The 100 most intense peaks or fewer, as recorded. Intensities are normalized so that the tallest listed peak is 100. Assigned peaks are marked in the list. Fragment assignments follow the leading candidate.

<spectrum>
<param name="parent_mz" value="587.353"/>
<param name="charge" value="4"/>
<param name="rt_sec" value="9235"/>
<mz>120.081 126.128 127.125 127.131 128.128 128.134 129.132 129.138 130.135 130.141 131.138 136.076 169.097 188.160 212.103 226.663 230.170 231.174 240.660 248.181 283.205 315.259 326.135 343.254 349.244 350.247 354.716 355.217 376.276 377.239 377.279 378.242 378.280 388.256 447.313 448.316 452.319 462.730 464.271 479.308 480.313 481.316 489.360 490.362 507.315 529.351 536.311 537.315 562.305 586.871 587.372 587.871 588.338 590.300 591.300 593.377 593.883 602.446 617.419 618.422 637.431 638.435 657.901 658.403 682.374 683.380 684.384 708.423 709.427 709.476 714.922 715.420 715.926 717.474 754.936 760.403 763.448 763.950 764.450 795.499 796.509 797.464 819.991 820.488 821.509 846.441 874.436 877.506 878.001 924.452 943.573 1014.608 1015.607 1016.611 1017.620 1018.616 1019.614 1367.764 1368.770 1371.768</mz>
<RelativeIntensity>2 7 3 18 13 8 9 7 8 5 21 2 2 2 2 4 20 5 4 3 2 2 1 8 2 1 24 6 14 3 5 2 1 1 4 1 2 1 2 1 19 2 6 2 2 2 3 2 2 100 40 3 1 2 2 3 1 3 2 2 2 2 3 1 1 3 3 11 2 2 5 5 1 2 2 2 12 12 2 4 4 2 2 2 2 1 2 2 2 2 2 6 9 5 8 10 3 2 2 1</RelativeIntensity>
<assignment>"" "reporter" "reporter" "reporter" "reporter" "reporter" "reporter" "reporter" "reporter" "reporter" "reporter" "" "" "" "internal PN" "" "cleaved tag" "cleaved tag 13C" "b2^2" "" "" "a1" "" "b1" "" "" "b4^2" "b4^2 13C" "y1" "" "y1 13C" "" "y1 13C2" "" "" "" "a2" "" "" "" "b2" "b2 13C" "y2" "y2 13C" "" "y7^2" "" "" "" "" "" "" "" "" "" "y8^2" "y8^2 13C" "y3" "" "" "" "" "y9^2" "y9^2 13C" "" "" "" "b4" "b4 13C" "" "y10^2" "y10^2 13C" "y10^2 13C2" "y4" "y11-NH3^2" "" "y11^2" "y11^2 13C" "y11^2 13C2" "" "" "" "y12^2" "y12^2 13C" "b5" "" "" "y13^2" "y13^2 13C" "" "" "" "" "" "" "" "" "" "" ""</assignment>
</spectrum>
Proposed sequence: [TMT6plex]-IHIDLPNEQARLDILK[TMT6plex], secure
PTMs: a TMT 6/10/11-plex tag on the N-terminus and a TMT 6/10/11-plex tag on K16
Calculated monoisotopic mass: 2345.3837 Da
Share of listed intensity explained: 52%
Bonds covered: 13 of 15
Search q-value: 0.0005
Protein match: 26S proteasome regulatory subunit 10B (PSMC6, P62333)
Position in protein: 299-314
Protein's organism: Homo sapiens

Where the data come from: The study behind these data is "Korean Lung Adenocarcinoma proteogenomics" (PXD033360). Derived from Homo sapiens. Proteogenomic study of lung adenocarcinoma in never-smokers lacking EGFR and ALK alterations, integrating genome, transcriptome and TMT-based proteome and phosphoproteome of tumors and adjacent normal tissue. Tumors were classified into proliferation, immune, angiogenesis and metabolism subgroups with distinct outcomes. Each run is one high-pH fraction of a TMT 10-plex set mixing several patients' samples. Proteins were proteolysed with trypsin. Data were collected with HCD fragmentation on Q Exactive.